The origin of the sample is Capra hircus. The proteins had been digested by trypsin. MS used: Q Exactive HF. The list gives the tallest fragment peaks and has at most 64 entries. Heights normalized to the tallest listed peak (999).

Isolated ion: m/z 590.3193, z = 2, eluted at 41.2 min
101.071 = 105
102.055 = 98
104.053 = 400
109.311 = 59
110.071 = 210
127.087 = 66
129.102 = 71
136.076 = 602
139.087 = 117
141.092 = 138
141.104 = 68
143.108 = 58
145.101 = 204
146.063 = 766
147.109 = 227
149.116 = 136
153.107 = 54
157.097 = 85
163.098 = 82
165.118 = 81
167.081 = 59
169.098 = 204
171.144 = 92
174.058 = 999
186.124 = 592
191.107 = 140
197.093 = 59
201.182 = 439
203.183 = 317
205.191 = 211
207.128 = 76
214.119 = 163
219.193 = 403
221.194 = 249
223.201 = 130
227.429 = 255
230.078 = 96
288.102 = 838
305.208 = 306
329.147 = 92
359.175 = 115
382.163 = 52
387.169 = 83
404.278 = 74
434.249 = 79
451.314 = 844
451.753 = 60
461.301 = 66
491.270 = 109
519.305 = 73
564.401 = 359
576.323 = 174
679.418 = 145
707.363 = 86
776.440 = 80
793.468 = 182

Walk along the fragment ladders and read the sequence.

With m/z 590.3193 and charge 2+, the precursor has a neutral mass of 1178.624 Da.

y-ion ladder, read starting at the C-terminus, from H2O plus a proton (19.018):
y1 451.314: +432.296 = K(+304.21)
y2 564.401: +113.087 = L/I
y3 679.418: +115.017 = D
y4 793.468: +114.050 = N
How far from the last y ion to MH+? 386.16 = an unread stretch

From the N-terminus, the b series, with one proton (1.007) as its origin:
b1 174.058: +173.051 = M with the terminal +42.01
b2 288.102: +114.044 = N
b3 387.169: +99.067 = V

The sequence assigned to this spectrum is [Acetyl]-MNVNDLK[iTRAQ8plex], and its computed mass is 1178.627 Da. The masses do not tell L from I, so that choice is not read from the ladders.

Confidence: almost certain
Peak identities: 174.058 (b1); 451.314 (y1); 288.102 (b2); 146.063 (a1); 186.124 (internal-NV-28); 104.053 (M immonium); 564.401 (y2); 793.468 (y4); 214.119 (internal-NV); 679.418 (y3); 359.175 (a3); 230.078 (internal-ND); 329.147 (internal-VND); 387.169 (b3); 776.440 (y4-17)